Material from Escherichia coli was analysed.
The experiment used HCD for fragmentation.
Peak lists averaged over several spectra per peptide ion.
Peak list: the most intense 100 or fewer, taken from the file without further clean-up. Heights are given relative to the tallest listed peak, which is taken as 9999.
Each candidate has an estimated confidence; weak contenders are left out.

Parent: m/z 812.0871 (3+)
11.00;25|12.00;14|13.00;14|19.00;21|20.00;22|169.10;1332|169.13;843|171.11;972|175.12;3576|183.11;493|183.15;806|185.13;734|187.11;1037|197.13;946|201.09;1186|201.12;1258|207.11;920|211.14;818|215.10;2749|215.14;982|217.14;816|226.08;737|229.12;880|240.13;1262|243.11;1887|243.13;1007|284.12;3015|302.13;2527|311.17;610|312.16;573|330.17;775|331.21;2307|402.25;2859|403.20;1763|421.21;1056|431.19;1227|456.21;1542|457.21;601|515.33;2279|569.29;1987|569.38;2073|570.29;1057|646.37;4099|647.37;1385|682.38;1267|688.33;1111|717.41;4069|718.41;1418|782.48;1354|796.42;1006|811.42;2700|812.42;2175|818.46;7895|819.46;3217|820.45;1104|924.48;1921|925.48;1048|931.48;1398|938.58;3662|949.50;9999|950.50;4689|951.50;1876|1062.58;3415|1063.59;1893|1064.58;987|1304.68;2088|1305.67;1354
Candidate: VDSFPAASELINQLMTAMIAGVR - 99%
Theoretical neutral mass: 2433.2396 Da
Explained intensity: 75%
Protein match: tRNA/tmRNA (uracil-C(5))-methyltransferase (trmA, P23003)
Protein's organism: Escherichia coli
Fragment assignments: 949.50 (y9), 818.46 (y8), 950.50 (y9 iso1), 646.37 (y6), 717.41 (y7), 175.12 (y1), 1062.58 (y10), 819.46 (y8 iso1), 284.12 (b3-H2O), 402.25 (y4), 215.10 (b2), 302.13 (b3), 331.21 (y3), 515.33 (y5), 1304.68 (y12), 569.29 (int(PAASEL)), 1063.59 (y10 iso1), 243.11 (int(NQ)), 951.50 (y9 iso2), 403.20 (int(SFPA)), 456.21 (int(PAASE)), 718.41 (y7 iso1), 931.48 (y9-H2O), 647.37 (y6 iso1), 1305.67 (y12 iso1), 169.10 (int(PA)), 240.13 (int(PAA)), 431.19 (b4-H2O), 688.33 (b7), 820.45 (y8 iso2), 570.29 (int(PAASEL) iso1), 187.11 (a2), 243.13 (int(EL)), 1064.58 (y10 iso2), 215.14 (int(EL-CO)), 330.17 (int(SEL)), 185.13 (int(IA)), 457.21 (int(PAASE) iso1), 312.16 (int(SEL-H2O))